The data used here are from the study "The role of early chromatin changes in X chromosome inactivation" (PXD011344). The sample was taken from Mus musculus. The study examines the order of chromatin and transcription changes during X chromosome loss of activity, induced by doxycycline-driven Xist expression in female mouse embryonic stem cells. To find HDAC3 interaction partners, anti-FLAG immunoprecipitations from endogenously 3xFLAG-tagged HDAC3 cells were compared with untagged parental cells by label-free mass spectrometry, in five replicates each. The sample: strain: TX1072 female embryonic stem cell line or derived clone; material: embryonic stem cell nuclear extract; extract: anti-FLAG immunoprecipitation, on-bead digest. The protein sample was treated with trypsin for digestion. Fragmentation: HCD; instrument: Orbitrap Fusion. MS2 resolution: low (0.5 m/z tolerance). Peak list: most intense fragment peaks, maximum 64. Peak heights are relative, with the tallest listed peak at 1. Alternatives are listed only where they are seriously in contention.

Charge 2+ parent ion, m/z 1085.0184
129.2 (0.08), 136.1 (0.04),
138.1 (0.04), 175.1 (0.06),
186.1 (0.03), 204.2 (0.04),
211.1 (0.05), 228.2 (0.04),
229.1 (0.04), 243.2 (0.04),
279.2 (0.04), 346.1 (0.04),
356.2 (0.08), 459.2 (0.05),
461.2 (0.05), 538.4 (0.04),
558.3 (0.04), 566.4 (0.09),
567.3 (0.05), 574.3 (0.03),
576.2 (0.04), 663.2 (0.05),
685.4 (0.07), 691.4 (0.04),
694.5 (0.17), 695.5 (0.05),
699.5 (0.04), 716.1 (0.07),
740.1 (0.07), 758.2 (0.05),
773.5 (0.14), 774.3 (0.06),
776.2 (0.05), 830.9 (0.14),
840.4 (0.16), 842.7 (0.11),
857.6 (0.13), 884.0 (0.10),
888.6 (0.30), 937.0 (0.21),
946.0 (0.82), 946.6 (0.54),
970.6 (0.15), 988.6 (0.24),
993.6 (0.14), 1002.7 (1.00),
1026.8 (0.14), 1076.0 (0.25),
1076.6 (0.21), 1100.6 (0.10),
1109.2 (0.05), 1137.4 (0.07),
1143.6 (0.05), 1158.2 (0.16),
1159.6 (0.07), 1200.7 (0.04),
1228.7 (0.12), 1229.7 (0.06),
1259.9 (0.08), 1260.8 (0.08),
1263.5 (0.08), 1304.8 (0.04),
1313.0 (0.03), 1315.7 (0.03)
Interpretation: ARKPIKYLEESDDDDDLF 99%
Formula: C95H145N23O35
Theoretical neutral mass: 2168.0273 Da
Share of listed intensity explained: 54%
Backbone bonds with an ion: 13 of 17
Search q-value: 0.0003
Protein match: DNA topoisomerase 2-alpha (Top2a, Q01320)
Protein positions: 1511-1528
Species: Mus musculus
Observed mass: 2168.022 Da
Residues whose order the peaks leave open: A1-R2, P4-I5
Peak labels: b17²⁺ (1002.7) | b16²⁺ (946.0) | b15²⁺ (888.6) | precursor-H2O²⁺ (1076.0) | b6 (694.5) | b7-NH3 (840.4) | b8 (970.6) | b14²⁺ (830.9) | b13²⁺ (773.5) | b17-H2O²⁺ (993.6) | b7 (857.6) | b10 (1228.7) | b5 (566.4) | b3 (356.2) | b10+i (1229.7) | b6+i (695.5) | b2-NH3 (211.1) | y2 (279.2) | a5 (538.4) | b2 (228.2) | Imm-Y (136.1) | b11 (1315.7)